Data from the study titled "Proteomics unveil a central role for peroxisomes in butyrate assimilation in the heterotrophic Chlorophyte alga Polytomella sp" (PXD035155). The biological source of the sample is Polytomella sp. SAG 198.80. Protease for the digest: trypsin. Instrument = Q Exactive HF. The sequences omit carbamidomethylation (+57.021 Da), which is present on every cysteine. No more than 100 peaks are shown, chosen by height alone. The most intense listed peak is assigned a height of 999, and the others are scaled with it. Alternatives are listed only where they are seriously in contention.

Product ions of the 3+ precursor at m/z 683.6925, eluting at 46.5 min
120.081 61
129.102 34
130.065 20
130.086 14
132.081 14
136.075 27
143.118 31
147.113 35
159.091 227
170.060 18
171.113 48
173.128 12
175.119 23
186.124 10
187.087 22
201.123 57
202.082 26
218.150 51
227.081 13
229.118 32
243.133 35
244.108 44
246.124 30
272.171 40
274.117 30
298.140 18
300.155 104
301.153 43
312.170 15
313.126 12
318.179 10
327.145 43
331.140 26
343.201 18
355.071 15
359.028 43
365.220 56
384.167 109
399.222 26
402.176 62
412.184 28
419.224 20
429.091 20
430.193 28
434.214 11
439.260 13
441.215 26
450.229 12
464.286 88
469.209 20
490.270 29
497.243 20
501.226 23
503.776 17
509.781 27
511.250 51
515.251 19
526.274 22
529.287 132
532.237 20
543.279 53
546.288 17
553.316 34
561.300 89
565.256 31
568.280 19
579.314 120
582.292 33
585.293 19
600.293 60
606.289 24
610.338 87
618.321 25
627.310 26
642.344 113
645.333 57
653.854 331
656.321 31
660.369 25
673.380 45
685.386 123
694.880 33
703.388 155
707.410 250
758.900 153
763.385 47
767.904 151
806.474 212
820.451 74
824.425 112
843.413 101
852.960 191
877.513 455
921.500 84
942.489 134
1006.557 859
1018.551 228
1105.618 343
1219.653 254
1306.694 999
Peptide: ASWGIEVSNVEAVKDVFAK
Confidence: 0.99
PTMs: none | Chemical formula: C93H145N23O29 | Precursor error: -1.1 ppm | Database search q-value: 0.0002 | Observed mass: 2048.056 Da | Order taken from the database: A1-W3
Annotation:
120.081  immonium F
129.102  y1-H2O
130.086  y1-NH3
143.118  int(GI-CO)
147.113  y1
159.091  immonium W
171.113  int(GI)
201.123  y2-NH3
202.082  int(SN)
218.150  y2
229.118  int(EV)
243.133  int(IE)
244.108  int(WG)
246.124  int(SW-CO)
274.117  int(SW)
300.155  int(GIE)
301.153  int(VSN)
318.179  int(VFA)
327.145  b3-H2O
331.140  int(SWG)
365.220  y3
384.167  b4-H2O
399.222  int(GIEV)
402.176  b4
430.193  int(EVSN)
439.260  y8++
464.286  y4
503.776  y9++
553.316  y10++
561.300  y5-H2O
579.314  y5
610.338  y11++
645.333  y12-NH3++
653.854  y12++
694.880  y13-NH3++
703.388  y13++
707.410  y6
758.900  y14-H2O++
767.904  y14++
806.474  y7
852.960  y16++
877.513  y8
1006.557  y9
1105.618  y10
1306.694  y12